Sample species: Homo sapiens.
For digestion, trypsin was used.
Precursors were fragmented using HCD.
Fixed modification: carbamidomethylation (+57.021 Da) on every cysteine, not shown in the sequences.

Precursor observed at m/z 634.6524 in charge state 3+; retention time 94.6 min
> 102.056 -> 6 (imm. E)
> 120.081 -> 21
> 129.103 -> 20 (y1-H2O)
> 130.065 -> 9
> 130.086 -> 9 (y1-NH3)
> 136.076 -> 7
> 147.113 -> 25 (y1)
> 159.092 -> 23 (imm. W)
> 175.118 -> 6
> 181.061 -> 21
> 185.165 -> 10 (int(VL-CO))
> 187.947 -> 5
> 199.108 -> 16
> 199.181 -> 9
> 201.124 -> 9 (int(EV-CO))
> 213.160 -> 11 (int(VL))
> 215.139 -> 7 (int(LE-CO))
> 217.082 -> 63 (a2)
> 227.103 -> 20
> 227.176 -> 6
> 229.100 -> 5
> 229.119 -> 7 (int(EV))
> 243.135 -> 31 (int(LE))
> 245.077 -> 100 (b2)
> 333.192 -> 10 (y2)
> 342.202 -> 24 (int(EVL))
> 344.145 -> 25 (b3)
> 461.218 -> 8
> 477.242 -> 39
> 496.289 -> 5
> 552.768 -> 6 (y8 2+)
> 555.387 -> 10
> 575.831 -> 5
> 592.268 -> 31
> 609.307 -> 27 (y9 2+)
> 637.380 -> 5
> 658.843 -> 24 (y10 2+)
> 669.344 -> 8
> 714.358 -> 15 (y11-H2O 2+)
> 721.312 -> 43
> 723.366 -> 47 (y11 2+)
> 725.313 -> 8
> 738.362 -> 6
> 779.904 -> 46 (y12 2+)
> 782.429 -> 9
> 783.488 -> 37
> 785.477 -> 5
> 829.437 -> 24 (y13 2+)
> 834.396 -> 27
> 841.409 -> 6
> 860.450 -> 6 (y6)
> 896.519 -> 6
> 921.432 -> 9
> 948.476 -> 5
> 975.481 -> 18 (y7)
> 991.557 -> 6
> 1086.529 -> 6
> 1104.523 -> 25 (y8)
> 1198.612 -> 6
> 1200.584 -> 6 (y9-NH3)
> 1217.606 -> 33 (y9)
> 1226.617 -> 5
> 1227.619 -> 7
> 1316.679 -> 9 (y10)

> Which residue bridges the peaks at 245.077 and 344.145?
Subtraction gives 99.068, which matches the residue mass of valine (V) (99.068).

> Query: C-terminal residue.
Lysine (K)

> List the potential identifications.
DEVLEVLEDGRQWWK (0.99)

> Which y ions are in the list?
y1, y2, y6, y7, y8, y9, y10, y11, y12 and y13.

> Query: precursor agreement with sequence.
m/z calculated: 634.6513. Resulting error: +1.8 ppm.

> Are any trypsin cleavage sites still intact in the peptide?
Yes; the enzyme missed 1, after R11.